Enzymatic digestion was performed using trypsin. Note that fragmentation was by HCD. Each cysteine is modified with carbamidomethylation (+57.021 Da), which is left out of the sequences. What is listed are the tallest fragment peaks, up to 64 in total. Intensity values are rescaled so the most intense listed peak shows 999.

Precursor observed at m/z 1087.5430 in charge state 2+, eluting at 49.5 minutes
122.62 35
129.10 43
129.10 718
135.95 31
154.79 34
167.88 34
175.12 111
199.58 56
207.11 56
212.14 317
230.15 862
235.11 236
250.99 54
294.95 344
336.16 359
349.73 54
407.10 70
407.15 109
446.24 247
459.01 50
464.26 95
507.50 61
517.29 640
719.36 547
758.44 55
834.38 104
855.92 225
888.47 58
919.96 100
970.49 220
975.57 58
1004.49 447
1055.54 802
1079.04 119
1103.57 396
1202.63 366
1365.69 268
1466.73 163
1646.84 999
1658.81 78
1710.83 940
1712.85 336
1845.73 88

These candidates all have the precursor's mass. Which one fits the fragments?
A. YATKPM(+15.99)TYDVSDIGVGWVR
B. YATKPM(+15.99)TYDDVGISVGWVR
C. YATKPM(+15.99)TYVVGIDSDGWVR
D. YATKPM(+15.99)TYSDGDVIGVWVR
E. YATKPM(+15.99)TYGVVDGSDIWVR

Option C. For the b and y ions, the match counts are 12 for A, 12 for B, 16 for C, 11 for D and 11 for E.

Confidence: 99%
Peak annotations: 175.12 [y1] | 517.29 [y4] | 719.36 [y6] | 834.38 [y7] | 1004.49 [y9] | 1103.57 [y10] | 1202.63 [y11] | 1365.69 [y12] | 1466.73 [y13] | 1710.83 [y15] | 855.92 [y15(2+)] | 919.96 [y16(2+)] | 970.49 [y17(2+)] | 235.11 [b2] | 336.16 [b3] | 464.26 [b4] | 1646.84 [y15-CH4SO] | 446.24 [b4-H2O] | 207.11 [a2] | 1055.54 [p-CH4SO(2+)] | 212.14 [int. TK-H2O] | 230.15 [int. TK]